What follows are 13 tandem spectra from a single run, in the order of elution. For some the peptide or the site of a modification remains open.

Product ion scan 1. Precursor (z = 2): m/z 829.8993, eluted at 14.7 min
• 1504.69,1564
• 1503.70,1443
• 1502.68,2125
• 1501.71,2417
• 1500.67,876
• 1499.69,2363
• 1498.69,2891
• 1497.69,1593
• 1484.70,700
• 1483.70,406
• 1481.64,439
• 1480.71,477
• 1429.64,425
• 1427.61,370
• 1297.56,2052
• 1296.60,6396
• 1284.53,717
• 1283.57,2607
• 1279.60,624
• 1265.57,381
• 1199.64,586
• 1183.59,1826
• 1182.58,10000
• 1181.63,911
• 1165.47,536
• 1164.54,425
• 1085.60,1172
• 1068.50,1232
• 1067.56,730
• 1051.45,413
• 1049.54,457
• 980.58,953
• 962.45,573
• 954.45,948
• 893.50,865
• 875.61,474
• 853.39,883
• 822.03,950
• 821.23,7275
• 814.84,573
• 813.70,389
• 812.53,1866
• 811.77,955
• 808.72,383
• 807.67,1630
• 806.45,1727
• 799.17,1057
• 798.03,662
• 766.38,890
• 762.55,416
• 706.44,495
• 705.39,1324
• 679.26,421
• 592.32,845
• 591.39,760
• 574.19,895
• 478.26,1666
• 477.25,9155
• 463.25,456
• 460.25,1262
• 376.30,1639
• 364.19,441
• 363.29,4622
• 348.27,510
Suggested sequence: (+304.21)-ASQNTSSSN(+0.98)NSTR [55%]; alternatively (+304.21)-ASQNTSSSNN(+0.98)STR [45%]
The doubt is over which residue is modified.
Peak labels for the leading candidate: a1 348.27, y3 363.29, y3+i 364.19, b1 376.30, y4-NH3 460.25, b2 463.25, y4 477.25, y4+i 478.26, y5-H2O or b3-NH3 574.19, b3 591.39, y5 592.32, y6 679.26, b4 705.39, b4+i 706.44, y7 766.38, b5 806.45, parent-H2O^2 821.23, y8 853.39, b6-H2O 875.61, b6 893.50, y9 954.45, b7-H2O 962.45, b7 980.58, b8-H2O 1049.54, y10-NH3 1051.45, b8 1067.56, y10 1068.50, b9-H2O 1164.54, b9-NH3 1165.47, b9 1182.58, b9+i 1183.59, y12-H2O 1265.57, b10-NH3 1279.60, y12 1283.57, y12+i 1284.53, b10 1296.60, b10+i 1297.56, b12 1484.70

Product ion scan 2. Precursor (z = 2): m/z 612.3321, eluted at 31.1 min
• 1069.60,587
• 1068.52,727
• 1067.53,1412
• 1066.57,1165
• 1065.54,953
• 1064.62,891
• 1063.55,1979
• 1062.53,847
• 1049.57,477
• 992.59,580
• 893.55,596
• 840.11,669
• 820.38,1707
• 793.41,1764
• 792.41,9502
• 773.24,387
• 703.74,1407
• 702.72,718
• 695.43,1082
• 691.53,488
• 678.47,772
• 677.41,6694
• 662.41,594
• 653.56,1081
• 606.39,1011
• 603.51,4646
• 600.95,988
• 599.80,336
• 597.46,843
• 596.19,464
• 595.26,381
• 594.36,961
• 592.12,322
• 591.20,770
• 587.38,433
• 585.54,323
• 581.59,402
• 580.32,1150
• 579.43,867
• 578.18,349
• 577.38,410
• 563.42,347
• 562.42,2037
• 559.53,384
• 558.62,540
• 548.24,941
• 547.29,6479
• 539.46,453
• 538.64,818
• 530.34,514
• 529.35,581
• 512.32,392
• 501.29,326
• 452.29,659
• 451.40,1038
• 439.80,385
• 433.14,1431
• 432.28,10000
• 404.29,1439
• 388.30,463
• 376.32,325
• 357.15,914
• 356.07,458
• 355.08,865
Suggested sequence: (+304.21)-VSADN(+0.98)TVGR [99%]
Precursor mass error: +1.5 ppm; Bond coverage: 7 of 8
Peak labels: a1 376.32, b1 404.29, y4 432.28, y4+i 433.14, y5-H2O 529.35, y5 547.29, y5+i 548.24, b3 562.42, b3+i 563.42, parent-H2O^2 603.51, y6 662.41, b4 677.41, b4+i 678.47, b5 792.41, b5+i 793.41, y8 820.38, b6 893.55, b7 992.59, b8 1049.57

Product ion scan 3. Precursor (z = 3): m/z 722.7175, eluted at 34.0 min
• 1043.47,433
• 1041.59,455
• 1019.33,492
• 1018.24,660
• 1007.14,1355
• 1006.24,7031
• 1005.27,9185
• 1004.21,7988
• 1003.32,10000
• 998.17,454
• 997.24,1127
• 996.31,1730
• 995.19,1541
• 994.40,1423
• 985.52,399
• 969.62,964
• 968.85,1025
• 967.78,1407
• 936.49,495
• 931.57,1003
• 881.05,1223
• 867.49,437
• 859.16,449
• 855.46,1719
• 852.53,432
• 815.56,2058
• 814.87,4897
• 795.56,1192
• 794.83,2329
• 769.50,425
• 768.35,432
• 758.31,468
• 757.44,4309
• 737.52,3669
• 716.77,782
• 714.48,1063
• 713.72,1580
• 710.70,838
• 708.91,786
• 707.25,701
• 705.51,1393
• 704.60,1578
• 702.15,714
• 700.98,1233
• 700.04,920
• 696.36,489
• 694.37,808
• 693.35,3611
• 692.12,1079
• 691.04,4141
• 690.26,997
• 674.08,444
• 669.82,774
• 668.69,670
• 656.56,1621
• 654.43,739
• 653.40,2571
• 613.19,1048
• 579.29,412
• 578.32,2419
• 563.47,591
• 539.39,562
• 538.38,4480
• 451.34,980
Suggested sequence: (+304.21)-TGDDK(+304.21)GESN(+0.98)DSK(+304.21) [99%]
Precursor mass error: +1.7 ppm; Bond coverage: 10 of 11
Peak labels: y1 451.34, y2 538.38, y2+i 539.39, b5^2 563.47, b3 578.32, b3+i 579.29, y3 653.40, y3+i 654.43, b7^2 656.56, b8-H2O^2 691.04, b4 693.35, b4+i 694.37, b8^2 700.04, y8^2 737.52, b9^2 757.44, y4 768.35, y9^2 794.83, b10^2 814.87, y10^2 852.53, y5 855.46, y11^2 881.05, y7 1041.59

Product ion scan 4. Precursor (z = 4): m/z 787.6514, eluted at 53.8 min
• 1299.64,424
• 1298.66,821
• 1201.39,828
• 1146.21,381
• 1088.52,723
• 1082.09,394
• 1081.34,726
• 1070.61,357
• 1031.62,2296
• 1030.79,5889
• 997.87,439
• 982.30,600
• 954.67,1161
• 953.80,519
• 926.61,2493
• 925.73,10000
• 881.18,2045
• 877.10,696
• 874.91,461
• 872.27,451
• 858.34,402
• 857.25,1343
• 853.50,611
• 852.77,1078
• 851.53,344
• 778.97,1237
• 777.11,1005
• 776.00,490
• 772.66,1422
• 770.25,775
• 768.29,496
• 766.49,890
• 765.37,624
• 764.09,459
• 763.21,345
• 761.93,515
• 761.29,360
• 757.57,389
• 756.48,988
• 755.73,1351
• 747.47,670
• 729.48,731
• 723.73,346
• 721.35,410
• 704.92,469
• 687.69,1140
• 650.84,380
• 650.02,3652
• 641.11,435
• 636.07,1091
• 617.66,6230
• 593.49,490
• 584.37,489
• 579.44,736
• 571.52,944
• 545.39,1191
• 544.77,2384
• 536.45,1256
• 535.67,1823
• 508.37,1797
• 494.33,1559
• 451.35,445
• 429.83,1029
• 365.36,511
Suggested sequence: (+304.21)-TEGHEETPLPPAQSQTQEGGPAAGK(+304.21), carrying a sodium ion in place of a proton (+21.982 Da) at an undetermined site [90%]
Peak labels: b5^2 429.83, y1 451.35, b6^2 494.33, y2 508.37, b7^2 544.77, y3 579.44, b8^2 593.49, b9^2 650.02, y5 747.47, y15^2 877.10, b14-H2O^2 881.18, y16^2 925.73, y17^2 982.30, y18^2 1030.79, b7-H2O 1070.61, y19^2 1081.34, b7 1088.52, b20^2 or y21-H2O^2 1201.39, b9 1298.66, b9+i 1299.64

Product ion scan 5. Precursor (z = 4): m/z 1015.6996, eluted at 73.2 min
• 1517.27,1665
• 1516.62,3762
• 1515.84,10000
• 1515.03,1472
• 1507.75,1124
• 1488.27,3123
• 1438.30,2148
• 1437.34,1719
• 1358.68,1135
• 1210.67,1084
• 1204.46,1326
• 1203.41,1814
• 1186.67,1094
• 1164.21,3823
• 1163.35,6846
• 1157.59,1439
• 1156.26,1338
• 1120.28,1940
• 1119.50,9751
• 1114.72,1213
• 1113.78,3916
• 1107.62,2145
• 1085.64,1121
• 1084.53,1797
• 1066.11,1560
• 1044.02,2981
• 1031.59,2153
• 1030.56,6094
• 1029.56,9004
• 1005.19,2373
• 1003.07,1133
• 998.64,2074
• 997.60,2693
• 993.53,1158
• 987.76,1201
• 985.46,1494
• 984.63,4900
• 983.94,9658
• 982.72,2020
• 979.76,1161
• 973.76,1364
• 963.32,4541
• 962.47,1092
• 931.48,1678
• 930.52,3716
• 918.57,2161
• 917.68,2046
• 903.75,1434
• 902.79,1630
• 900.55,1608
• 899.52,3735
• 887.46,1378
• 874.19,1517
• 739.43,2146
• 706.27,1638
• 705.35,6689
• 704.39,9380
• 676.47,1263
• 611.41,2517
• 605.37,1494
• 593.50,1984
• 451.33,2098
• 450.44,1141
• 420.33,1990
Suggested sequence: (+304.21)-DGQVPEVPGC(+57.02)DC(+57.02)DPHGSISSQC(+57.02)DATGQC(+57.02)QC(+57.02)K(+304.21) via the M+2 peak [95%]
Bond coverage: 14 of 30
Peak labels: b1 420.33, y4^2 450.44, y1 451.33, b3 605.37, y2 611.41, b4 704.39, y3 739.43, y4 899.52, y4+i 900.55, b6 930.52, b6+i 931.48, b15^2 984.63, b7 1029.56, b7+i 1030.56, y6 1084.53, y6+i 1085.64, y18^2 1163.35, b24^2 1437.34, y22^2 1438.30, y24^2 1515.03

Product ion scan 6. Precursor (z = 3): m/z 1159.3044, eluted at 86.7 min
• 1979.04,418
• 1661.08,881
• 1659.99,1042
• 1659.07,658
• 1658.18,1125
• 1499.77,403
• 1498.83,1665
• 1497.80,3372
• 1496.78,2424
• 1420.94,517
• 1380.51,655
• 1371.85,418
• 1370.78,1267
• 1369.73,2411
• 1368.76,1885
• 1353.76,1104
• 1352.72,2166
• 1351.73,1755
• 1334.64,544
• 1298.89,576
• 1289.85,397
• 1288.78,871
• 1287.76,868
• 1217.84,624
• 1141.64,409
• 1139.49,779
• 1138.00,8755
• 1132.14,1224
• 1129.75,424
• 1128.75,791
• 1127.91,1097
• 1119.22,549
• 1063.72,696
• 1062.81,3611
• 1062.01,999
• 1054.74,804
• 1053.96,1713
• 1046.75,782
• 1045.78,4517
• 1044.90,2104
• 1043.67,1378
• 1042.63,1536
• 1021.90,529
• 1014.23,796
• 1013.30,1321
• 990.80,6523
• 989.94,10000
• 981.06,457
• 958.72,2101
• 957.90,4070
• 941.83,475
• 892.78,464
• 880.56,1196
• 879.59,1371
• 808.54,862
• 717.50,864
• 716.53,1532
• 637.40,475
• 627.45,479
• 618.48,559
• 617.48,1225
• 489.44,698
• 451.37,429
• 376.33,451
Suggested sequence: (+304.21)-AIQVYYNPDQPPK(+304.21)P(+15.99)GMIEGATQK(+304.21) via the M+2 peak [60%]; alternatively (+304.21)-AIQVYYNPDQPPK(+304.21)PGM(+15.99)IEGATQK(+304.21) via the M+2 peak [30%]
The doubt is over which residue is modified.
Peak labels for the leading candidate: b1 376.33, y1 451.37, b2 489.44, b3 617.48, b3+i 618.48, b4 716.53, b4+i 717.50, y5 808.54, b5 879.59, y11^2 892.78, y13^2 989.94, b6 1042.63, y14^2 1053.96, b13^2 1062.01, y10 1351.73, b9 1368.76, b10 1496.78

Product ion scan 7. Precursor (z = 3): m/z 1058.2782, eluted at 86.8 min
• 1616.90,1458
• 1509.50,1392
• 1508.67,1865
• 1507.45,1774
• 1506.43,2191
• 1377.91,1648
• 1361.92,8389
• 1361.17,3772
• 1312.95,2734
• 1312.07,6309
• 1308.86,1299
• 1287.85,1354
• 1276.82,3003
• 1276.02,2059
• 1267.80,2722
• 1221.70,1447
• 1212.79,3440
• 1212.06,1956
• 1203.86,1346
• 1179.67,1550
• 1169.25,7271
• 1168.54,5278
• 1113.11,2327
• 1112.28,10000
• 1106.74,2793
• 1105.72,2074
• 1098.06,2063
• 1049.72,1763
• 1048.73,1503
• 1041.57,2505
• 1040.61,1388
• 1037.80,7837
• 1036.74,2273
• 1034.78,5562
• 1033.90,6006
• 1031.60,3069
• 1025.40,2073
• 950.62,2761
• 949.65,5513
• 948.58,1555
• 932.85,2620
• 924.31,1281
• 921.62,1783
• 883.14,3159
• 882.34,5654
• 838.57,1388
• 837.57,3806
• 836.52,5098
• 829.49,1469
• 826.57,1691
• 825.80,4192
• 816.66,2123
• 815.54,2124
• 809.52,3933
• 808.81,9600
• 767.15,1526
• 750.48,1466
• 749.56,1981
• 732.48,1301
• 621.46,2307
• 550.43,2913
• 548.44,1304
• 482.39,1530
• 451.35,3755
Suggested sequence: (+304.21)-NPK(+304.21)PSETSTVLTSDGVLSQAVK(+304.21) via the M+2 peak [55%]; alternatively (+304.21)-N(+0.98)PK(+304.21)PSETSTVLTSDGVLSQAVK(+304.21) via the M+1 peak [40%]
Either deamidation, or the instrument picked a heavier isotope.
Peak labels for the leading candidate: y1 451.35, y2 550.43, y3 621.46, y4-NH3 732.48, y4 749.56, b10^2 825.80, y5 836.52, b11^2 882.34, b12^2 932.85, b3 948.58, y6 949.65, y6+i 950.62, b14^2 1033.90, y7 1048.73, y8 1105.72, y19^2 1112.28, b17^2 1168.54, b18^2 1212.06, b19^2 1276.02, b21^2 1361.17

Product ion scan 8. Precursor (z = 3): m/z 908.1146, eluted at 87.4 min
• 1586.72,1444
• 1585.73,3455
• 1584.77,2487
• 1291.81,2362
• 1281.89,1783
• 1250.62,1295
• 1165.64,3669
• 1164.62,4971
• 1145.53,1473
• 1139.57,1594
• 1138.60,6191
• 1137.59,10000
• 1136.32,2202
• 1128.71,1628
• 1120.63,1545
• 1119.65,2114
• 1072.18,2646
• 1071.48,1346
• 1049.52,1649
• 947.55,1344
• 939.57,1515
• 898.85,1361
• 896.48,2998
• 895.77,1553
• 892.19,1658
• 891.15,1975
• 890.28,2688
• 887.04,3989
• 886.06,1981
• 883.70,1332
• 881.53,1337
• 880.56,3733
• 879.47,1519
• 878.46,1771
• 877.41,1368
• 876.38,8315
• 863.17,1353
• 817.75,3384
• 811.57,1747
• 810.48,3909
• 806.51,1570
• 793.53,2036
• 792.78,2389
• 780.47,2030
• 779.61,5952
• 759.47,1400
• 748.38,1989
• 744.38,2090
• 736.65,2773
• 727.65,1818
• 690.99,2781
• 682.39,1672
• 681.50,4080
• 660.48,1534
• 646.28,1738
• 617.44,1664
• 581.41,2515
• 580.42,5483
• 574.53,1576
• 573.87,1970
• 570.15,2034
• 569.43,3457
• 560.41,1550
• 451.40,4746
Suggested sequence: (+304.21)-QFPEDGSVC(+57.02)M(+15.99)LPTEETEK(+304.21) via the M+1 peak [98%]
Bond coverage: 9 of 17
Peak labels: y1 451.40, y7^2 569.43, y2 or b2 580.42, b3-NH3 660.48, y3 681.50, y3+i 682.39, b10^2 736.65, y10^2 779.61, b11^2 792.78, b4 806.51, y4 810.48, y4+i 811.57, y5 939.57, b14-H2O^2 947.55, y16^2 or b16^2 1071.48, y7-H2O 1119.65, b17^2 or y17-H2O^2 1136.32, y7 1137.59, y7+i 1138.60, y17^2 1145.53, b8 1164.62, b8+i 1165.64, y8 1250.62, b11 1584.77

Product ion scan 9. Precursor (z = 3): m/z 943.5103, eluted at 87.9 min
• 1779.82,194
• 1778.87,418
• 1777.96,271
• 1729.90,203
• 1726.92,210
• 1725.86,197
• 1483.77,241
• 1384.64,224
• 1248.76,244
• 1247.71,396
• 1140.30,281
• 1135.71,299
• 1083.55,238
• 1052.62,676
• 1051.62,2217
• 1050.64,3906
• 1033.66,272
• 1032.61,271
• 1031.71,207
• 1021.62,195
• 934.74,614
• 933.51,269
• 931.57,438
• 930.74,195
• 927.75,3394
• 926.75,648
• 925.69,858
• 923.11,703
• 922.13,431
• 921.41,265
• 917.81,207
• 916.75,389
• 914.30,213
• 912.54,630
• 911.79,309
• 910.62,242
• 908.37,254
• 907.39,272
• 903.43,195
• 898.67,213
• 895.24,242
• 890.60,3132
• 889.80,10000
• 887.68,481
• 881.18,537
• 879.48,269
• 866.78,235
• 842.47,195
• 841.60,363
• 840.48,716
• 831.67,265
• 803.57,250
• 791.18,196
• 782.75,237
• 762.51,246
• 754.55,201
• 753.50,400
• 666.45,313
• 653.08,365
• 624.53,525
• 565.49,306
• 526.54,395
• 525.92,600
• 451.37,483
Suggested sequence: (+304.21)-ATTGAQVSNLGMENVPLSSTNK(+304.21) via the M+1 peak [90%]
Bond coverage: 9 of 21
Peak labels: y1 451.37, y7^2 525.92, y2 565.49, b11^2 653.08, y3 666.45, y4 753.50, y4+i 754.55, y11^2 762.51, y5 840.48, y5+i 841.60, b15^2 889.80, b7 933.51, y7-H2O 1032.61, y7-NH3 1033.66, y7 1050.64, y7+i 1051.62, b10 1247.71, b10+i 1248.76, b15 1777.96

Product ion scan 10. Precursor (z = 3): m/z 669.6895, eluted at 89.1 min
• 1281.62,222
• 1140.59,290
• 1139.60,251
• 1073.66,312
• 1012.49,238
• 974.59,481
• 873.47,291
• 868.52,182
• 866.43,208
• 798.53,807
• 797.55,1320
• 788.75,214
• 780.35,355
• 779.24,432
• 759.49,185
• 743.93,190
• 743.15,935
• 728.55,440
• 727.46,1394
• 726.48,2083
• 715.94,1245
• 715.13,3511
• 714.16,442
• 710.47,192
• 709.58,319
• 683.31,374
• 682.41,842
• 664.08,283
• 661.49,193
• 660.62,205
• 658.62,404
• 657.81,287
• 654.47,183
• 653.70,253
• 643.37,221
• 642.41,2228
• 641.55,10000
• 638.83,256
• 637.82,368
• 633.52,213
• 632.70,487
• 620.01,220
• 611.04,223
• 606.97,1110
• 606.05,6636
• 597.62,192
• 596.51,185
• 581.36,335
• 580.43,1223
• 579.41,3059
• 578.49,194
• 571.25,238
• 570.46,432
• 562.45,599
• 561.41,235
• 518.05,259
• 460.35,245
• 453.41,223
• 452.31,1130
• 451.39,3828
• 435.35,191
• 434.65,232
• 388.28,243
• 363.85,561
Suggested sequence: (+304.21)-EFTPC(+57.02)AQ(+0.98)AAFQK(+304.21) [90%]
Precursor mass error: +1.9 ppm; Bond coverage: 6 of 11
Peak labels: y3^2 363.85, y1 451.39, y1+i 452.31, b7^2 570.46, y2 579.41, y2+i 580.43, b8^2 606.05, b9^2 641.55, b3 682.41, b3+i 683.31, b10^2 715.13, y3 726.48, y4 797.55, y4+i 798.53, y5 868.52, b7 1139.60, b9 1281.62

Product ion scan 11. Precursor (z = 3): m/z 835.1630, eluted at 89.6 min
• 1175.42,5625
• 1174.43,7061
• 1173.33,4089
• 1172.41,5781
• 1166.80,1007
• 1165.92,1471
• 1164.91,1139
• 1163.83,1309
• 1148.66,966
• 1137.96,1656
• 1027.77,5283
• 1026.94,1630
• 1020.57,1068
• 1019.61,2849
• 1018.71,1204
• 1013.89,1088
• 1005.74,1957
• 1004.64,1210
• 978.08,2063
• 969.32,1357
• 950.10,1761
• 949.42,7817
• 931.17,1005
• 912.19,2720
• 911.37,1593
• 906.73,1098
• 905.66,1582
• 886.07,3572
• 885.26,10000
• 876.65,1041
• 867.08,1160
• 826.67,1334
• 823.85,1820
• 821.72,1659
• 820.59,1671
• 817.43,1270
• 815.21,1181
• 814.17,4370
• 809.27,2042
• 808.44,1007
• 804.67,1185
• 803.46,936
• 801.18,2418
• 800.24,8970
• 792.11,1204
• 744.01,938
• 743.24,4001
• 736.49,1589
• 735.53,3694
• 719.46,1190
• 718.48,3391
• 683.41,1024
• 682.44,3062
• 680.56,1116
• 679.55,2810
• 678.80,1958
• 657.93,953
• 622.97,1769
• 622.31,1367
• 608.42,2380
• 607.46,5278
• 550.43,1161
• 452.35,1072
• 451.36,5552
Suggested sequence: (+304.21)-YVN(+0.98)K(+304.21)EIQNAVQGVK(+304.21) [95%]
Precursor mass error: +1.8 ppm; Bond coverage: 7 of 13
Peak labels: y1 451.36, y1+i 452.35, y2 550.43, y3 607.46, y3+i 608.42, b3 682.44, b3+i 683.41, y4-NH3 718.48, y4-NH3+i 719.46, y4 735.53, y4+i 736.49, b7^2 743.24, b8^2 800.24, b9-H2O^2 826.67, b10^2 885.26, y6 905.66, y6+i 906.73, b11^2 949.42, y7 1019.61, y7+i 1020.57

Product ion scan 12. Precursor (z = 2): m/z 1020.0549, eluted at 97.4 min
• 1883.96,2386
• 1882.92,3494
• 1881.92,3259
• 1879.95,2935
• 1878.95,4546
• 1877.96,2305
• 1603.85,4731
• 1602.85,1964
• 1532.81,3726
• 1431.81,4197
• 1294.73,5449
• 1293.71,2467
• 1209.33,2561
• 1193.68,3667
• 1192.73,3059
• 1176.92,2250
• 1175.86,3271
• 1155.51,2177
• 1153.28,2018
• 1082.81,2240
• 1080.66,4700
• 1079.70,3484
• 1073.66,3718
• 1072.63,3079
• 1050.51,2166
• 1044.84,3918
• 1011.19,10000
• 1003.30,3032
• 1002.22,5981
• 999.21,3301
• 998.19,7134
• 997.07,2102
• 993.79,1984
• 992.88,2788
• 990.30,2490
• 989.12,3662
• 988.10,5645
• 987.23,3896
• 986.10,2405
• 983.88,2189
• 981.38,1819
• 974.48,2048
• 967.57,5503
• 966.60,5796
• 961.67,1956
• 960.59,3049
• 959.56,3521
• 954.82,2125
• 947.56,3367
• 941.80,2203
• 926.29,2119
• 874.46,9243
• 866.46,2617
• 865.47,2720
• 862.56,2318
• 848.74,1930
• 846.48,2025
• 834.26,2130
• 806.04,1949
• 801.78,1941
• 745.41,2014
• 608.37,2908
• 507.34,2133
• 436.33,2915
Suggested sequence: (+304.21)-MATHTLITGLEEYVR via the M+1 peak [99%]
Bond coverage: 8 of 14
Peak labels: b1 436.33, b2 507.34, b3 608.37, b4 745.41, b12^2 or y14^2 801.78, b5 846.48, y7 865.47, b6-H2O 941.80, b6 959.56, y8 966.60, b7 1072.63, y9 1079.70, y10 1192.73, y11 1293.71, y14 1602.85

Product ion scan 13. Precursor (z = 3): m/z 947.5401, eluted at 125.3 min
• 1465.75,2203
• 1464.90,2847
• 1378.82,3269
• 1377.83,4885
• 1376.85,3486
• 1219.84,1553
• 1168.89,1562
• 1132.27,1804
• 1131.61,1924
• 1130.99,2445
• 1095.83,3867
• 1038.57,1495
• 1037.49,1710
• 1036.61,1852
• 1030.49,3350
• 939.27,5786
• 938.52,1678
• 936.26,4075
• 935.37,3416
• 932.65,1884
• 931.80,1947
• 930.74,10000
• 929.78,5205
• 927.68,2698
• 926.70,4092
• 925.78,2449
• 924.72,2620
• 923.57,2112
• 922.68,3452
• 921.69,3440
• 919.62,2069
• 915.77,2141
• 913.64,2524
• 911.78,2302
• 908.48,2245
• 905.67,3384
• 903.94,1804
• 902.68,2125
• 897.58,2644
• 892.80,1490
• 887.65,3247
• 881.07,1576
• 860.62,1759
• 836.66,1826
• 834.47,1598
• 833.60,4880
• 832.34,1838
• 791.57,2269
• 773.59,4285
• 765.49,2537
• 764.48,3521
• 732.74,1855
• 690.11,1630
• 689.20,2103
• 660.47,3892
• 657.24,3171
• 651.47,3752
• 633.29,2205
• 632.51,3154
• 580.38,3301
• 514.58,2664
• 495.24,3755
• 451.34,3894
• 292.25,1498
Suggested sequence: (+304.21)-EVGMTTIQVLSPLSDSILAEK(+304.21) via the M+1 peak [90%]
Bond coverage: 7 of 20
Peak labels: y1 451.34, y2 580.38, y3 651.47, y10^2 or b10^2 689.20, y11^2 or b11^2 732.74, y4 764.48, y5-NH3 860.62, b14^2 881.07, y14^2 902.68, b15-H2O^2 929.78, b15^2 938.52, b7 1036.61, b19^2 1130.99, y10 or b10 1376.85

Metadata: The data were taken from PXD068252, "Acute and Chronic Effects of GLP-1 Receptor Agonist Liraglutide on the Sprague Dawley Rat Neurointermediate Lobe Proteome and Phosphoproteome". The origin of the sample is Rattus norvegicus. Sample details: material: neurointermediate lobe of pituitary; strain: Sprague Dawley; fraction: 12. Digest: trypsin. Fragmentation: CID; instrument: Orbitrap Fusion Lumos. The fragment scans are low resolution (about ±0.5 m/z).